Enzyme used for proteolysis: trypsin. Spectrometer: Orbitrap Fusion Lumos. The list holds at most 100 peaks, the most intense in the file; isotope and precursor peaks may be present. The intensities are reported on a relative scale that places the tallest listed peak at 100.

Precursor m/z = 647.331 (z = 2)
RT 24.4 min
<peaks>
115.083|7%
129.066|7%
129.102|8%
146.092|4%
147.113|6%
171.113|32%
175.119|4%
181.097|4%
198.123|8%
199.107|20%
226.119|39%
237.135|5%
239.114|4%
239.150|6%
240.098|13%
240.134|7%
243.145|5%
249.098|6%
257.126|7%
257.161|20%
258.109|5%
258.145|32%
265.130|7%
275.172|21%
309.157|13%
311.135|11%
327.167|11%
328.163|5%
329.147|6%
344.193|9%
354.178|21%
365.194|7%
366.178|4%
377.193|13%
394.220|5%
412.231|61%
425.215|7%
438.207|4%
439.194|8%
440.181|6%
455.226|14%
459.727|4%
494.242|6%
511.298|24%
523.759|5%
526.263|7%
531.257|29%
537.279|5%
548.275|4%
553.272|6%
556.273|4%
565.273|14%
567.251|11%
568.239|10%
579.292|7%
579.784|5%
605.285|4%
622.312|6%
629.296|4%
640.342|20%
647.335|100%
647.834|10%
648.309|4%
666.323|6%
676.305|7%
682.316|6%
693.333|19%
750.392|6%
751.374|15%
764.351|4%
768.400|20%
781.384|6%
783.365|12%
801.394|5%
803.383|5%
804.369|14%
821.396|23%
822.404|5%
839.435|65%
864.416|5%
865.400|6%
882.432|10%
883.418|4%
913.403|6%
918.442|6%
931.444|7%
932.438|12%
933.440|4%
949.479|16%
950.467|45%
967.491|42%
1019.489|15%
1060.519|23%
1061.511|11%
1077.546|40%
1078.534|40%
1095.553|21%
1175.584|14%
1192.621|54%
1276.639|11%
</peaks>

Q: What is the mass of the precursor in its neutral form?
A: 1292.647 Da. Working: subtract the proton mass 1.00728 from the m/z, then multiply by 2.

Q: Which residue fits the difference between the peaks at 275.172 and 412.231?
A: Gap: 137.059 | Match: histidine (H) | Residue mass: 137.059

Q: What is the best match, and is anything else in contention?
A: TPQQAQEVHQK
Match confidence: firm, 99%
Competing matches: nothing close

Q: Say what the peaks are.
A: 647.335: precursor++, 839.435: y(7)+, 412.231: y(3)+, 950.467: y(8)-NH3+, 967.491: y(8)+, 1078.534: y(9)-NH3+, 1077.546: y(9)-H2O+, 226.119: PQ internal, 171.113: a(2)+, 258.145: y(2)-NH3+, 511.298: y(4)+, 354.178: PQQ internal, 1095.553: y(9)+, 275.172: y(2)+, 257.161: y(2)-H2O+, 640.342: y(5)+, 199.107: b(2)+, 768.400: y(6)+, 949.479: y(8)-H2O+, 751.374: y(6)-NH3+, 1019.489: b(9)+, 455.226: b(4)+, 565.273: b(10)-H2O++, 1175.584: y(10)-NH3+, 240.098: QE-H2O internal, 309.157: b(3)-H2O+, 783.365: b(7)+, 311.135: AQE-H2O internal, 327.167: b(3)+, 882.432: b(8)+, 647.834: precursor++ iso1, 129.102: y(1)-H2O+, 198.123: PQ-CO internal, 425.215: PQQA internal, 257.126: QQ internal, 365.194: VHQ internal, 526.263: b(5)+, 553.272: PQQAQ internal, 147.113: y(1)+, 329.147: AQE internal, 750.392: y(6)-H2O+, 682.316: PQQAQE internal, 865.400: b(8)-NH3+, 237.135: VH internal, 394.220: y(3)-H2O+, 258.109: QE internal, 328.163: QQA internal, 864.416: b(8)-H2O+, 548.275: y(9)++, 181.097: b(2)-H2O+, 366.178: EVH internal